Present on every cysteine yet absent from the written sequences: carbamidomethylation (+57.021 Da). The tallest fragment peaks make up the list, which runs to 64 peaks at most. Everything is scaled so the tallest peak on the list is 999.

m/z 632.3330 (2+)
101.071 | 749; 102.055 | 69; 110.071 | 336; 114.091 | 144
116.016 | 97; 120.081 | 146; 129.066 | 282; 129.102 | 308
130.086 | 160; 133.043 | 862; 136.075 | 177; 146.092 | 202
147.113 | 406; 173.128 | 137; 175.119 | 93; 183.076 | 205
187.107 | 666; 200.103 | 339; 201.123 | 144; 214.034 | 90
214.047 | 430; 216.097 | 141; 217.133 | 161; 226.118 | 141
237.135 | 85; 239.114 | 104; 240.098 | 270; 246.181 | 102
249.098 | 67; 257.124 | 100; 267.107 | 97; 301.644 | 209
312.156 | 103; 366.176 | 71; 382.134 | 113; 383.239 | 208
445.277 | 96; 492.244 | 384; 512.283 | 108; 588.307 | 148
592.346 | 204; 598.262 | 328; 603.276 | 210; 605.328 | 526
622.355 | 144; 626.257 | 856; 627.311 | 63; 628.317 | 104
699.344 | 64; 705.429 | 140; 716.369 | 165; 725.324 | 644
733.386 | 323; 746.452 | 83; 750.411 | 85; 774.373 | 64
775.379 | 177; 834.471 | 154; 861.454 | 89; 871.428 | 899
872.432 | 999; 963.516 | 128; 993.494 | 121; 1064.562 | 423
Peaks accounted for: 147.113 is y1 +K; 246.181 is y2 +V; 445.277 is y4 +AQ; 592.346 is y5 +F; 705.429 is y6 +I; 834.471 is y7 +E; 963.516 is y8 +E; 1064.562 is y9 +T; 200.103 is b2 +AQ; 129.102 is y1-H2O; 130.086 is y1-NH3; 183.076 is b2-NH3; 101.071 is imm. Q; 102.055 is imm. E; 120.081 is imm. F
Peptide call: AQTEEIFAQVK
Posterior probability: 0.99
Competing matches: nothing close
Modified residues: none
Chemical formula: C56H90N14O19
Intensity explained: 23%
Bond coverage: 8 of 10
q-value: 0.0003
Order not fixed by the main ion series: A1-Q2, A8-Q9

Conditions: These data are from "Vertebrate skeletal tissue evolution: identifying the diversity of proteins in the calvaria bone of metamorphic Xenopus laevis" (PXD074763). Species: Xenopus laevis. The sample: material: calvaria bone (frontoparietal); time: stage NF60 (metamorphic tadpole). Proteins were digested with trypsin. Instrument = Q Exactive HF-X. Processing: isotope clusters collapsed and converted to charge 1; other peaks left as measured.